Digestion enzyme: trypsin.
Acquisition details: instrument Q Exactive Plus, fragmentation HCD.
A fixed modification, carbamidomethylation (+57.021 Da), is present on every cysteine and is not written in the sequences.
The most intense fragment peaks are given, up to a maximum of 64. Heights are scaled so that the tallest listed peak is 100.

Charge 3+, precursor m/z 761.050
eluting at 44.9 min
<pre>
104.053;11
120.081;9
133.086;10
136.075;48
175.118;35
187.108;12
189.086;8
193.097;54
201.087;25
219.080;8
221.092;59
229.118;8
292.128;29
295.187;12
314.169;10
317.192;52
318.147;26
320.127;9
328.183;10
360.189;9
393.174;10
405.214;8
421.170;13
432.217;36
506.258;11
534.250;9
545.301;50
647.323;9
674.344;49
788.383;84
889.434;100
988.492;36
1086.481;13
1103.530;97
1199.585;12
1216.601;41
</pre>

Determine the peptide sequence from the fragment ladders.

The neutral mass calculated from the precursor m/z 761.050 and charge 3+ is 2280.128 Da.

Here is the y series, read from the C-terminus and starting from water plus a proton (19.018):
y1 175.118: +156.100 = R
y3 317.192: +142.074 = maybe A + A
y4 432.217: +115.025 = D
y5 545.301: +113.084 = L/I
y6 674.344: +129.043 = E
y7 788.383: +114.039 = N
y8 889.434: +101.051 = T
y9 988.492: +99.058 = V
y10 1103.530: +115.038 = D
y11 1216.601: +113.071 = L/I
Beyond the last y ion, up to the whole peptide (MH+): 1064.53 = unidentified residues

b series from the N-terminal end, starting value H+ (1.007):
b2 221.092: +220.085 = possibly G + Y
b3 292.128: +71.036 = A
b4 421.170: +129.042 = E
b5 534.250: +113.080 = L/I

From b 534.250, y 1216.601 and the neutral mass: 531.29 = unidentified residues

These singly charged ions give only part of the sequence: <gap 220.085>AEL<gap 531.29>LDVTNELD<gap 142.074>R. Mass does not tell L from I, so L stands for either.

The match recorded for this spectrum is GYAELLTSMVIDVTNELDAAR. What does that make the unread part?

- GY: calculated 220.085, observed 220.085
- LTSMV: calculated 531.273, observed 531.29
- AA: calculated 142.074, observed 142.074
Its calculated mass is 2280.131 Da, and the precursor gives 2280.128.

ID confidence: 99%
Labelled peaks: 175.118 = y1; 317.192 = y3; 432.217 = y4; 545.301 = y5; 674.344 = y6; 788.383 = y7; 889.434 = y8; 988.492 = y9; 1103.530 = y10; 1216.601 = y11; 221.092 = b2; 292.128 = b3; 421.170 = b4; 534.250 = b5; 1199.585 = y11-NH3; 193.097 = a2; 393.174 = a4; 506.258 = a5; 189.086 = internal TS; 201.087 = internal AE; 219.080 = internal SM; 229.118 = internal ID; 314.169 = internal AEL; 318.147 = internal SMV; 320.127 = internal TSM; 328.183 = internal VID; 104.053 = imm. M; 136.075 = imm. Y